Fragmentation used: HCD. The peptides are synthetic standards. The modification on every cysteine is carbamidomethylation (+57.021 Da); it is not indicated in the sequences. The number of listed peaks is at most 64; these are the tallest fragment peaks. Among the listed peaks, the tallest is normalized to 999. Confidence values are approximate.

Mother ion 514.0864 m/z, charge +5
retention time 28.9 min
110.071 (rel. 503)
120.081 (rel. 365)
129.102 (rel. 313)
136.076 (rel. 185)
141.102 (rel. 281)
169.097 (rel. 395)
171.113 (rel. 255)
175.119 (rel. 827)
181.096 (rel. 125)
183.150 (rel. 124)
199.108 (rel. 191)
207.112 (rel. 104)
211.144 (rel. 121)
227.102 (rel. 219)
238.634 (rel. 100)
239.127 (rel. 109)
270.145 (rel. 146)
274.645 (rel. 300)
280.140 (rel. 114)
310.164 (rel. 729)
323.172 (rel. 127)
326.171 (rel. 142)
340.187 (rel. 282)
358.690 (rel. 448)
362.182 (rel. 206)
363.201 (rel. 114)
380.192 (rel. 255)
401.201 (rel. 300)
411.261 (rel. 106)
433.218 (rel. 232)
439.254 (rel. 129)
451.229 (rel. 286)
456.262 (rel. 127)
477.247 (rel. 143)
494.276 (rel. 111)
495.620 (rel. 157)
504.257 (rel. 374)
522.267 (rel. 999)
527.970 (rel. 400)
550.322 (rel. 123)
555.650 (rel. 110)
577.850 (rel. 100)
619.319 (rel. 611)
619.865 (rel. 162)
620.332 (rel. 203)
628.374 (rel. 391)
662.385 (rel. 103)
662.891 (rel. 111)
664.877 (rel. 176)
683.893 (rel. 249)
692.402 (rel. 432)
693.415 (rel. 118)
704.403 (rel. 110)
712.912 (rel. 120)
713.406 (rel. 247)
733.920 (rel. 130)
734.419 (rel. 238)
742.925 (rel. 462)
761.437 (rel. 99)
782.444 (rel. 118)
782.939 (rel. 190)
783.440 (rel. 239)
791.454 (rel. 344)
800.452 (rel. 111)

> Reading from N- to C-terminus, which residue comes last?
R = arginine.

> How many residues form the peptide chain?
A total of 24 residues.

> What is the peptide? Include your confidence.
ELHAAPPPATPTQTVVRPAGFPRR
Match probability: 99%
Next best: n/a

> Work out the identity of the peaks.
imm H	110.07
imm F	120.08
internal AP-CO	141.10
internal AP	169.10
internal TP-CO	171.11
y1	175.12
internal TP-H2O	181.10
internal TP	199.11
internal PAT	270.15
internal HAA	280.14
b6²⁺	310.16
b7²⁺	358.69
b3-H2O	362.18
internal APPP	363.20
b3	380.19
b4-H2O	433.22
b4	451.23
a5	494.28
y13³⁺	495.62
b5-H2O	504.26
b5	522.27
y14³⁺	527.97
y10²⁺	577.85
b6	619.32
y11-NH3²⁺	619.87
y11²⁺	628.37
y12-NH3²⁺	683.89
y12²⁺	692.40
y13-H2O²⁺	733.92
y13-NH3²⁺	734.42
y13²⁺	742.93
y14-H2O²⁺	782.44
y14-NH3²⁺	782.94
y14-NH3²⁺ iso1	783.44
y14²⁺	791.45
y7	800.45

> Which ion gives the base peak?
Identity of m/z 522.267: b5 - the first 5 residues (ELHAA), charge 1+.

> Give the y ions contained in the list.
y1, y7, y10, y11, y12, y13 and y14.

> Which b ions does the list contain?
b3, b4, b5, b6 and b7.

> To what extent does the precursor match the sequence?
Compared with the calculated m/z (514.0858), the error amounts to +1.1 ppm.